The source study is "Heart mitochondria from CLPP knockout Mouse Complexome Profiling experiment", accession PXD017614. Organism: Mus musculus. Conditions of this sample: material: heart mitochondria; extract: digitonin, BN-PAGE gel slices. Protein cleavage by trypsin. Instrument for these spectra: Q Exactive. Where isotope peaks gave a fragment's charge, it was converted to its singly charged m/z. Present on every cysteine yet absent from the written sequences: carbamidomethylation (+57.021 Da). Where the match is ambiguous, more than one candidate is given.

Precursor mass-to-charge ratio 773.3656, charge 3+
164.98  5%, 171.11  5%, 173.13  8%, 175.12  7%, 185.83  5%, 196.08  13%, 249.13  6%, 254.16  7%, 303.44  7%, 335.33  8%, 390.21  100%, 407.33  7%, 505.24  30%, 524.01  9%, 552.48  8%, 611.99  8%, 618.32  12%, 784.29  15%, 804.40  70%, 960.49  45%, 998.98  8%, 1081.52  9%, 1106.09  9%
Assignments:
b2	171.11
y1	175.12
y4	390.21
y5	505.24
y6	618.32
y7	804.40
y9	960.49
Call: VASEQSSHATCTVGVWIDAGSR (prob. 0.90)
Mods: only the fixed ones
Calculated monoisotopic mass: 2317.0757 Da
Explained intensity: 67%
Backbone bonds with an ion: 7 of 21
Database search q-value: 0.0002
Measured neutral mass: 2317.075 Da